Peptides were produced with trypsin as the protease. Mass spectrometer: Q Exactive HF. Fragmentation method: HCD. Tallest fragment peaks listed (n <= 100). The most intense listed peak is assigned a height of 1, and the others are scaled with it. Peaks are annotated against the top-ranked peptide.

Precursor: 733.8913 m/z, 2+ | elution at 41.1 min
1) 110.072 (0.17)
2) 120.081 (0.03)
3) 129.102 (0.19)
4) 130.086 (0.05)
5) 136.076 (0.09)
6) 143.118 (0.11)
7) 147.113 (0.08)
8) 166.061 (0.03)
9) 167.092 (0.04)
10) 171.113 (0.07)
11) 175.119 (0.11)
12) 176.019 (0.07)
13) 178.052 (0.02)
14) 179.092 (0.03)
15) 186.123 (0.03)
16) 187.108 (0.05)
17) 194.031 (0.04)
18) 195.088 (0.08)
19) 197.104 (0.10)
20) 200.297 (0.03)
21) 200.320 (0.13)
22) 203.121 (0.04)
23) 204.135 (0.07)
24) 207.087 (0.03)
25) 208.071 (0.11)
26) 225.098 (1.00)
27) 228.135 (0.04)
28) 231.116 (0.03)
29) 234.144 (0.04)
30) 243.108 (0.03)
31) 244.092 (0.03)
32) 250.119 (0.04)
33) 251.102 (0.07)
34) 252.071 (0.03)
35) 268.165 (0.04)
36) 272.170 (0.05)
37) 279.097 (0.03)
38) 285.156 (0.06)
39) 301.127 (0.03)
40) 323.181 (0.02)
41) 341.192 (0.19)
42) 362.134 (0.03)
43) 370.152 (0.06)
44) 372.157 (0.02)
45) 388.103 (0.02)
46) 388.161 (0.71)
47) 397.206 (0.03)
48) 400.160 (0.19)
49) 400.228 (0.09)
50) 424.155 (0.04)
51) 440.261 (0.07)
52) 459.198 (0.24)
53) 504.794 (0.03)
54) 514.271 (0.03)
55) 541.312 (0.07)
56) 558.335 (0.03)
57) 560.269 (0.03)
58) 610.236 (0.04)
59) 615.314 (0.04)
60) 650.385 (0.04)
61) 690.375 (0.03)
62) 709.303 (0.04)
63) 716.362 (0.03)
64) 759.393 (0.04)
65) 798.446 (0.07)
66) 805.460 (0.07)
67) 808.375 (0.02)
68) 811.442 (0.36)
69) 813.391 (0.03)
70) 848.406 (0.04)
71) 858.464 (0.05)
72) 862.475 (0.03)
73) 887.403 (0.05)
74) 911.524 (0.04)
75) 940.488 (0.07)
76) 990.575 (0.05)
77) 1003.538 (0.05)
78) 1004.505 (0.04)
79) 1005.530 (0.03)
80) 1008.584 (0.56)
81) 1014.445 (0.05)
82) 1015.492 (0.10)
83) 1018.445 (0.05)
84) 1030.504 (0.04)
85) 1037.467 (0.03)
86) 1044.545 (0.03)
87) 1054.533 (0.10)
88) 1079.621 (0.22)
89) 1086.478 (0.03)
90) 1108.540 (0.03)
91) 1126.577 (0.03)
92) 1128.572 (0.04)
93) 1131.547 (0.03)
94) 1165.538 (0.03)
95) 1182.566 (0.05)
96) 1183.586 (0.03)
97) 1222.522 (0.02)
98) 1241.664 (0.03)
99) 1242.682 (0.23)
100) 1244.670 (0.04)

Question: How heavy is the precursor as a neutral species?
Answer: M = (m/z − 1.00728) × 2 = 1465.768 Da.

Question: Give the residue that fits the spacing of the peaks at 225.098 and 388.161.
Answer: The two peaks differ by 163.063; this matches tyrosine (Y), residue mass 163.063.

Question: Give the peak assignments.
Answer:
y1 147.113
y2 204.135
y3 341.192
y4 440.261
y5 541.312
y8 798.446
y9 911.524
y10 1008.584
y10++ 504.794
y11 1079.621
y12 1242.682
y13++ 690.375
b2 225.098
b3 388.161
b4 459.198
b8 813.391
y1-H2O 129.102
y1-NH3 130.086
y2-H2O 186.123
y2-NH3 187.108
y3-H2O 323.181
y10-H2O 990.575
b2-H2O 207.087
b3-H2O 370.152
a2 197.104
internal LG-CO 143.118
internal HG-CO 167.092
internal LG 171.113
internal HG 195.088
internal PLG 268.165
internal HY 301.127
Imm-H 110.072
Imm-Y 136.076

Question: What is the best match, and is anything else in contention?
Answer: SHYAPLGSLTVHGK - 99%

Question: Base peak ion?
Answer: The peak at m/z 225.098 is assigned to b2, which represents the first 2 residues (SH), charge 1+.

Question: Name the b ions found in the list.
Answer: b2, b3, b4 and b8.